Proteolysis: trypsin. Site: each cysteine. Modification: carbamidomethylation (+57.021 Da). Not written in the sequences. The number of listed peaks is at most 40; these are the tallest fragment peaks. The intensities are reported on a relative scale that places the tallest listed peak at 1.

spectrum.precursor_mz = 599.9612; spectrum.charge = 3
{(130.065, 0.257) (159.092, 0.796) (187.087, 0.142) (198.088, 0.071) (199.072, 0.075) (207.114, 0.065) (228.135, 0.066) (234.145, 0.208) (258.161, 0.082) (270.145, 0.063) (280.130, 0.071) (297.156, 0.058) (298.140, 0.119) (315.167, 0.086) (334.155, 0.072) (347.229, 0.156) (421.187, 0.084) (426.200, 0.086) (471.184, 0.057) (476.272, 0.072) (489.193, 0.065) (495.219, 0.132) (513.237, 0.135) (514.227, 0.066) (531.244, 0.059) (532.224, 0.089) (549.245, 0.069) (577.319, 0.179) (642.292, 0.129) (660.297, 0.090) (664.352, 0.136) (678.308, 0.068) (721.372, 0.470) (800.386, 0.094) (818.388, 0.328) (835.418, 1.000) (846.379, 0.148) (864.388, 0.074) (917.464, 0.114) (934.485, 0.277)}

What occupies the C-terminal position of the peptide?
That is lysine (K).

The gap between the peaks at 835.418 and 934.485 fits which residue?
The spacing comes out at 99.067. That corresponds to valine (V), residue mass 99.068.

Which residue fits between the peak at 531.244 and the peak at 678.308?
The gap comes to 147.064. The residue that fits is phenylalanine (F), residue mass 147.068.

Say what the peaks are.
234.15 -> y2 | 347.23 -> y3 | 476.27 -> y4 | 577.32 -> y5 | 664.35 -> y6 | 721.37 -> y7 | 835.42 -> y8 | 934.49 -> y9 | 531.24 -> b5 | 678.31 -> b6 | 864.39 -> b7 | 818.39 -> y8-NH3 | 917.46 -> y9-NH3 | 199.07 -> b2-H2O | 298.14 -> b3-H2O | 426.20 -> b4-H2O | 660.30 -> b6-H2O | 846.38 -> b7-H2O | 228.14 -> internal-VQ | 297.16 -> internal-SVQ-H2O | 315.17 -> internal-SVQ | 334.16 -> internal-FW | 421.19 -> internal-SFW | 549.25 -> internal-QSFW | 159.09 -> immonium W

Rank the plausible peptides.
ESVQSFWVNGSTEISK - 99%

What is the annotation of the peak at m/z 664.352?
mz=664.352; ion=y6; description=the last 6 residues (STEISK), charge 1+

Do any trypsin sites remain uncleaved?
No site was missed.